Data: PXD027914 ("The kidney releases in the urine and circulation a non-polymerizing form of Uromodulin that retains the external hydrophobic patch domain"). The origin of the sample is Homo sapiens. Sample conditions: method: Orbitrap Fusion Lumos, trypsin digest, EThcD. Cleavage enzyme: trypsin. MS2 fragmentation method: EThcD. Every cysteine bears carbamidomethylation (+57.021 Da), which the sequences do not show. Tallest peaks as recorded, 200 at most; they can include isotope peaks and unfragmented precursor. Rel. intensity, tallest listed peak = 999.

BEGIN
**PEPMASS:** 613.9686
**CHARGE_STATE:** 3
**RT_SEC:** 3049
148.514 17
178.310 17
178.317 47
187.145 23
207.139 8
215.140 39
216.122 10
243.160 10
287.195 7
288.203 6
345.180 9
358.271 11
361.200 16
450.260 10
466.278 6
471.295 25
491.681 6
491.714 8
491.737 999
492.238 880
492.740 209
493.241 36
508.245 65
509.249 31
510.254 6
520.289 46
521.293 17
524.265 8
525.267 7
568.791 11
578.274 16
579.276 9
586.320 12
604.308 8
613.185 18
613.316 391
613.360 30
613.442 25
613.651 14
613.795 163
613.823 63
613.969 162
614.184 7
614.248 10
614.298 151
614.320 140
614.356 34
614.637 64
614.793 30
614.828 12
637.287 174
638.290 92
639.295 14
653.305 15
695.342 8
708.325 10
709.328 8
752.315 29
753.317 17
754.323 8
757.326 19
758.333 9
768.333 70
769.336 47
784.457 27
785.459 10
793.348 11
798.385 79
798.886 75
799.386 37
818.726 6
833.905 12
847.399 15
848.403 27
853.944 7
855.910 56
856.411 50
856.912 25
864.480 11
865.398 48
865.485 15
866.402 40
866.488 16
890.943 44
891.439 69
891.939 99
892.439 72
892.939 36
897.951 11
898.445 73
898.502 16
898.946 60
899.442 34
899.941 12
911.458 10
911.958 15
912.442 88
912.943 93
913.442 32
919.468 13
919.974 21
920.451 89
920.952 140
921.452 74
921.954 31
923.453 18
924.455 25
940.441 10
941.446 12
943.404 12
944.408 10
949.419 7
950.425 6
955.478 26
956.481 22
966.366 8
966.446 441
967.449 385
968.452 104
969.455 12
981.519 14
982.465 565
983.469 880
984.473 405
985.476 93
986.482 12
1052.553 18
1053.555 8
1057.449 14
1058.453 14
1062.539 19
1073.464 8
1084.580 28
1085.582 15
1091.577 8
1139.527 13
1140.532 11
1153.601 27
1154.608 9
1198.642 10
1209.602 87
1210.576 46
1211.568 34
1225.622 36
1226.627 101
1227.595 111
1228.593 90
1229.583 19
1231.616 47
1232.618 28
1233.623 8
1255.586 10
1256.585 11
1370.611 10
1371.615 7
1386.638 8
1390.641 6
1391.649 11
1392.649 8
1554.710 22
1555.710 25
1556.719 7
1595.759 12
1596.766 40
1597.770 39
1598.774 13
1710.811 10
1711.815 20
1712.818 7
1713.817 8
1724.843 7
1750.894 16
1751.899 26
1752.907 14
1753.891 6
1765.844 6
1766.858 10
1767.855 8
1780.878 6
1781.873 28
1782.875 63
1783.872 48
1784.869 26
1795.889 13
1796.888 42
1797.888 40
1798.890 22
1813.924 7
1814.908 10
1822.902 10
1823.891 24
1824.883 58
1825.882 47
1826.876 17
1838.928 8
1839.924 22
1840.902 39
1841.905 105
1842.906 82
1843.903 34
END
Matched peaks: 466.278 y(3) +YRK, 1073.464 y(7), 1386.638 y(10) +DVV, 287.195 z(2) +RK, 450.260 z(3) +Y, 757.326 z(5) +M[Oxidation]C, 943.404 z(6) +W, 1057.449 z(7) +N, 1255.586 z(9) +VV, 1370.611 z(10) +D, 1595.759 z(12) +KP, 798.385 z(12) 2+, 847.399 b(13) 2+, 471.295 c(4), 586.320 c(5) +D, 784.457 c(7) +VV, 1084.580 c(9) +NW, 1231.616 c(10) +M[Oxidation], 1391.649 c(11) +C, 1554.710 c(12) +Y, 1710.811 c(13) +R, 855.910 c(13) 2+, 288.203 z(2)+H, 758.333 z(5)+H, 944.408 z(6)+H, 1058.453 z(7)+H, 1256.585 z(9)+H, 1371.615 z(10)+H, 1596.766 z(12)+H, 1390.641 c(11)-H, 613.969 parent 3+, 920.451 parent 2+, 614.298 parent 3+ iso1, 614.637 parent 3+ iso2, 785.459 c(7) iso1, 798.886 z(12) 2+ iso1, 799.386 z(12) 2+ iso2, 856.411 c(13) 2+ iso1, 856.912 c(13) 2+ iso2, 920.952 parent 2+ iso1, 921.452 parent 2+ iso2, 921.954 parent 2+ iso3, 1085.582 c(9) iso1, 1232.618 c(10) iso1, 1233.623 c(10) iso2, 1392.649 c(11) iso1, 1555.710 c(12) iso1, 1556.719 c(12) iso2, 1597.770 z(12)+H iso1, 1598.774 z(12)+H iso2, 1711.815 c(13) iso1, 1712.818 c(13) iso2, 1713.817 c(13) iso3
Sequence: LDKPDVVNWM[Oxidation]CYRK
Estimated probability: 90%
Other possibilities: -
PTMs: oxidation on M10 | Precursor error: +1.7 ppm | Matched intensity: 15% | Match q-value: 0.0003 | From protein: Phosphatidylcholine-sterol acyltransferase (LCAT, P04180) | Residues whose order the peaks leave open: L1-D2, K3-P4